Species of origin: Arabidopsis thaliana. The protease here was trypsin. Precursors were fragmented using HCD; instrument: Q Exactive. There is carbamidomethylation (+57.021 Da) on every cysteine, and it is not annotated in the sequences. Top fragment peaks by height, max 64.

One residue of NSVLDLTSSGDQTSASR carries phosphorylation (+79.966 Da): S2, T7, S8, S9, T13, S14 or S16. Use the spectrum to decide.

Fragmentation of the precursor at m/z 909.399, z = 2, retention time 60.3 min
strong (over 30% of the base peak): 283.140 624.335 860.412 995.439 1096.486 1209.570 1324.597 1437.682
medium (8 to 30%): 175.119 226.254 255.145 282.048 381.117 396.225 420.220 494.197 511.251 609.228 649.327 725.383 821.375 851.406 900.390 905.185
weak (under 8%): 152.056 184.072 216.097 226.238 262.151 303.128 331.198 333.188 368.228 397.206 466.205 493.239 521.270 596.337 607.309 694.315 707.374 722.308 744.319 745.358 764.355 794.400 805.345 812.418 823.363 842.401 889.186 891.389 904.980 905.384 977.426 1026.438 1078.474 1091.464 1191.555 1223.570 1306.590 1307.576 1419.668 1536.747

Supporting ion data: y11+ at 1096.486, y12+ at 1209.570 and y13+ at 1324.597. Fit: S2, not T7. Agreement with y10+ at 995.439, y11+ at 1096.486 and y13+ at 1324.597 is found for S2 but not for S8. Judged by y10+ at 995.439, y11+ at 1096.486 and y13+ at 1324.597, the fit is to S2 and not to S9. The modification is on S2: NS[Phospho]VLDLTSSGDQTSASR.

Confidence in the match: 99%
Assigned peaks: 1096.49: y11+, 995.44: y10+, 1324.60: y13+, 283.14: b3-H3PO4+, 860.41: precursor-H3PO4++, 1209.57: y12+, 1437.68: y14+, 624.34: b6-H3PO4+, 821.38: y8+, 511.25: b5-H3PO4+, 649.33: y6+, 609.23: b5+, 725.38: b7-H3PO4+, 900.39: precursor-H2O++, 381.12: b3+, 420.22: y4+, 396.23: b4-H3PO4+, 494.20: b4+, 282.05: b2+, 175.12: y1+, 521.27: y5+, 262.15: y2+, 1306.59: y13-H2O+, 184.07: b2-H3PO4+, 333.19: y3+, 1419.67: y14-H2O+, 764.36: y7+, 823.36: b7+, 812.42: b8-H3PO4+, 722.31: b6+, 805.35: b7-H2O+, 1536.75: y15+, 1307.58: y13-NH3+, 466.21: a4+, 1078.47: y11-H2O+, 977.43: y10-H2O+, 694.32: a6+, 1191.56: y12-H2O+